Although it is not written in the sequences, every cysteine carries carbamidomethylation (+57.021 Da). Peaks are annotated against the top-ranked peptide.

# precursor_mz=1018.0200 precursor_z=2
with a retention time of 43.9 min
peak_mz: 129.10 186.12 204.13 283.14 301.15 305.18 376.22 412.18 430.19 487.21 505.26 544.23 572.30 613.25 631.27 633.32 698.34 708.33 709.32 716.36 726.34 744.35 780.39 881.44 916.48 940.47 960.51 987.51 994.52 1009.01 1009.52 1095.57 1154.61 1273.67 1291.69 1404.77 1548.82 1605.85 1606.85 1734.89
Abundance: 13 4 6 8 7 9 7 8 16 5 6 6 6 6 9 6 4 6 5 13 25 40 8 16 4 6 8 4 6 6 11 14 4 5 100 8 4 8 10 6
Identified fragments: 204.13 y2 +GK | 305.18 y3 +T | 376.22 y4 +A | 505.26 y5 +E | 633.32 y6 +Q | 780.39 y7 +F | 881.44 y8 +T | 994.52 y9 +L | 1095.57 y10 +T | 1291.69 y12 +PV | 1404.77 y13 +I | 1548.82 y15 +GS | 1605.85 y16 +G | 1734.89 y17 +E | 940.47 b9 | 1154.61 b11 +TL | 186.12 y2-H2O | 1273.67 y12-H2O | 1009.01 prec-H2O^2 | 1009.52 prec-NH3^2 | 430.19 int. QEAT | 1606.85 y16 isotope
Top candidate: (+43.01)-TREGGSIPVTLTFQEATGK
Conf.: high
Mods: carbamylation on the N-terminus | Formula: C87H143N25O31 | Calculated mass: 2034.0382 Da | Matched intensity: 60% | Backbone bonds with an ion: 14 of 18 | From protein: Cytosolic non-specific dipeptidase (CNDP2, Q96KP4) | Species: Homo sapiens | Precursor neutral mass: 2034.025 Da

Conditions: Species of origin: Homo sapiens. The fragments were produced by HCD.